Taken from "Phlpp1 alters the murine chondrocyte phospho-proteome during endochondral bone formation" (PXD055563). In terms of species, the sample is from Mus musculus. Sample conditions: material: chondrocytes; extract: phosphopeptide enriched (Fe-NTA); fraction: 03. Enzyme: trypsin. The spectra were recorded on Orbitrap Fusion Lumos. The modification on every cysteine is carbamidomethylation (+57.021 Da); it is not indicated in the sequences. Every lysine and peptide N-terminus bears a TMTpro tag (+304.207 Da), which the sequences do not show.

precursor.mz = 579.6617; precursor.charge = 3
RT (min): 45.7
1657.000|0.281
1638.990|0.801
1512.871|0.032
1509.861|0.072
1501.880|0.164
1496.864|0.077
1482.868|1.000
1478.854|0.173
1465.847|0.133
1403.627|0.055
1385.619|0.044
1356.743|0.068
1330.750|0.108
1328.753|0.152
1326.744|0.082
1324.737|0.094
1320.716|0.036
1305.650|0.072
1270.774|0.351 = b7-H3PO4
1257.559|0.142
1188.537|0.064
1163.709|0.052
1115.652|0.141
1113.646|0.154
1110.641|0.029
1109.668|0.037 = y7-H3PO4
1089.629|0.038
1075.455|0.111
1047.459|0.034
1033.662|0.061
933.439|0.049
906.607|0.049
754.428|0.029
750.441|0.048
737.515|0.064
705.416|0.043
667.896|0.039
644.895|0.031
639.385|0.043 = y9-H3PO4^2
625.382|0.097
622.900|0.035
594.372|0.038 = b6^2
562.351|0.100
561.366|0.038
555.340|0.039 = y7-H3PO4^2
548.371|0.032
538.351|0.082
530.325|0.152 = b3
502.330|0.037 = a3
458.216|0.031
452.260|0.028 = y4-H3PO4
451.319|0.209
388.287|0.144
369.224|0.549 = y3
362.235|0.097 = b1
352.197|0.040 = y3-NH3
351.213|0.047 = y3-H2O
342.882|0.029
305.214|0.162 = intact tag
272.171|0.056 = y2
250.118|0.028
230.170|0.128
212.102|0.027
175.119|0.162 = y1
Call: GPAPQKT[Phospho]PPR, probability 99%
PTMs: phosphorylation on T7; Precursor error: +0.1 ppm; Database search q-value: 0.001; Source protein: Protein transport protein Sec24A (Sec24a, Q3U2P1); Organism: Mus musculus; Precursor neutral mass: 1735.963 Da